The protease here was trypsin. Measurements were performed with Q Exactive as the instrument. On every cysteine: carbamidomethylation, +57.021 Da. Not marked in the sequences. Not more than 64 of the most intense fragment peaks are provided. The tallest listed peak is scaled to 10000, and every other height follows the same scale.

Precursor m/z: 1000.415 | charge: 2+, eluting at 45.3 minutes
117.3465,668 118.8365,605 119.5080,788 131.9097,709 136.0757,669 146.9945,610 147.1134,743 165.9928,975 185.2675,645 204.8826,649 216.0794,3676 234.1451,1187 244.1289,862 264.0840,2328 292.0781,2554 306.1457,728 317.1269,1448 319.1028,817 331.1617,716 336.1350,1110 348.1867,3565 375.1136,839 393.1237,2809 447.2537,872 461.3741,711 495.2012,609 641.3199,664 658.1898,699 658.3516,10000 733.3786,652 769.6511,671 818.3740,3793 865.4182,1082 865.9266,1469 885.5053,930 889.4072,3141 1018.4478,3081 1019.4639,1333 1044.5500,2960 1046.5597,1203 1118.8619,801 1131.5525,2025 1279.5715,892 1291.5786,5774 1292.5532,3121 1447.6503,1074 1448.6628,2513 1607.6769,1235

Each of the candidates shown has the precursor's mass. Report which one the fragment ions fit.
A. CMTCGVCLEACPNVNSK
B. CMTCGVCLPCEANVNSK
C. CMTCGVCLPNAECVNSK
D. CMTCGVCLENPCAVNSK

CMTCGVCLEACPNVNSK, listed as A. In terms of matched b and y ions, the counts are 14 for A, 11 for B, 11 for C and 12 for D.

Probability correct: 0.99
Assigned peaks:
y1 147.11
y2 234.15
y3 348.19
y4 447.25
y6 658.35
y7 818.37
y8 889.41
y9 1018.45
y10 1131.55
y11 1291.58
y13 1447.65
y14 1607.68
b2 292.08
b3 393.12
y3-NH3 331.16
y6-NH3 641.32
b3-H2O 375.11
a2 264.08
int(CGV) 317.13